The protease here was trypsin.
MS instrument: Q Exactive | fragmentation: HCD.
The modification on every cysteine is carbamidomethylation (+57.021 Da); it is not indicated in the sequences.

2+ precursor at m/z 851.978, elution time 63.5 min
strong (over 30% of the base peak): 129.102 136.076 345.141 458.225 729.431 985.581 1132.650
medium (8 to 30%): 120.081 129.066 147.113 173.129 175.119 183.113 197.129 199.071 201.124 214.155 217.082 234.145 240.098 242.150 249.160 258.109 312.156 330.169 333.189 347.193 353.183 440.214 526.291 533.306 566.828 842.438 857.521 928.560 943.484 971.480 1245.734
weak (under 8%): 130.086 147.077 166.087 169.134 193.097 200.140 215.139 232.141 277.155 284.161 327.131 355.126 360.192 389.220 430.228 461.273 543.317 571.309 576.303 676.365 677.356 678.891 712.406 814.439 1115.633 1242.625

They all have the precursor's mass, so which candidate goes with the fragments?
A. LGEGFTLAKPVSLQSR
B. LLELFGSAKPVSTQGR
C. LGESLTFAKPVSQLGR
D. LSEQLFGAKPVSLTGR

Result: D, LSEQLFGAKPVSLTGR. How many b and y ions does each candidate match? 2 for A, 3 for B, 2 for C and 15 for D.

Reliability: 0.99
Assigned peaks:
ion	m/z
immonium F	120.081
int GA	129.066
int PV-CO	169.134
a(2)	173.129
y(1)	175.119
b(2)-H2O	183.113
int PV	197.129
int SE-H2O	199.071
int AK	200.140
b(2)	201.124
int QL-CO	214.155
int LT	215.139
int SE	217.082
y(2)	232.141
int EQ-H2O	240.098
int QL	242.150
int EQ	258.109
int PVS	284.161
b(3)-H2O	312.156
int SEQ-H2O	327.131
b(3)	330.169
y(3)	333.189
int SEQ	345.141
int QLF	389.220
a(4)	430.228
b(4)-H2O	440.214
b(4)	458.225
y(5)	533.306
a(5)	543.317
y(11)(2+)	566.828
b(5)	571.309
y(13)-NH3(2+)	678.891
y(7)-NH3	712.406
y(7)	729.431
y(8)	857.521
y(9)	928.560
y(10)	985.581
y(11)-NH3	1115.633
y(11)	1132.650
y(12)	1245.734